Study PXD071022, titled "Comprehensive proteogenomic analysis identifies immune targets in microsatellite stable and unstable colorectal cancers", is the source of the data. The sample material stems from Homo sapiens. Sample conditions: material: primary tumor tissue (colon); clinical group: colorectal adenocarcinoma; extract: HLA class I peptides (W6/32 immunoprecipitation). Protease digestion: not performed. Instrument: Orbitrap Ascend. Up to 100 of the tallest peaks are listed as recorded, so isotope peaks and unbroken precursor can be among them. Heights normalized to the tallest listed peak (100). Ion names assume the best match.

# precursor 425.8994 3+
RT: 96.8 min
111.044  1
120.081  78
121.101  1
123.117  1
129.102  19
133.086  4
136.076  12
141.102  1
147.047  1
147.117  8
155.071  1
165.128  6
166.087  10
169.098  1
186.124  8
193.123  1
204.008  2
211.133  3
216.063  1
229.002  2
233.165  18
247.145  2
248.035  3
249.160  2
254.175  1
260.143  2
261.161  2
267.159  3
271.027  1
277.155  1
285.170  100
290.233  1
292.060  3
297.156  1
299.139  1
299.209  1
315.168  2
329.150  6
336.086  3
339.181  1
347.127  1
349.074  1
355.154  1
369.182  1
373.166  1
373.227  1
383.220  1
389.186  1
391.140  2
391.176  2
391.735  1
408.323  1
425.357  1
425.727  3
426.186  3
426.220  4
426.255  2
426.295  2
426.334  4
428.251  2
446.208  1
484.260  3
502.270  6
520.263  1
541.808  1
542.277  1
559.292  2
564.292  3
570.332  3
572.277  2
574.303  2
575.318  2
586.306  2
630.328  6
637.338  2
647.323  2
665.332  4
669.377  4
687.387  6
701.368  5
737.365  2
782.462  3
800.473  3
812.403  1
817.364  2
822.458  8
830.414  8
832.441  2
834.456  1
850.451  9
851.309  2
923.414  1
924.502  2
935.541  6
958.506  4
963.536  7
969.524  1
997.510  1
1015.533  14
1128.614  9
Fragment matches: {"166.087": "y1", "329.150": "y2", "570.332": "y4", "701.368": "y5", "830.414": "y6", "958.506": "y7", "1015.533": "y8", "339.181": "y8 3+", "1128.614": "y9", "261.161": "b2", "575.318": "b5", "834.456": "b7", "277.155": "y4-NH3 2+", "812.403": "y6-H2O", "997.510": "y8-H2O", "233.165": "a2", "297.156": "int GKE-H2O", "299.209": "int LGK", "315.168": "int GKE", "373.227": "int MKL", "389.186": "int KEM", "428.251": "int LGKE", "446.208": "int GKEM", "502.270": "int EMKL", "120.081": "immonium F", "136.076": "immonium Y"}
Interpretation: FLGKEMKLYF
Posterior probability: 0.99
Formula: C63H94N12O14S | Calculated monoisotopic mass: 1274.6733 Da | Intensity explained: 39% | Bond coverage: 9 of 9 | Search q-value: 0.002 | Species: Homo sapiens | Neutral mass: 1274.676 Da | Order not shown by the fragments: none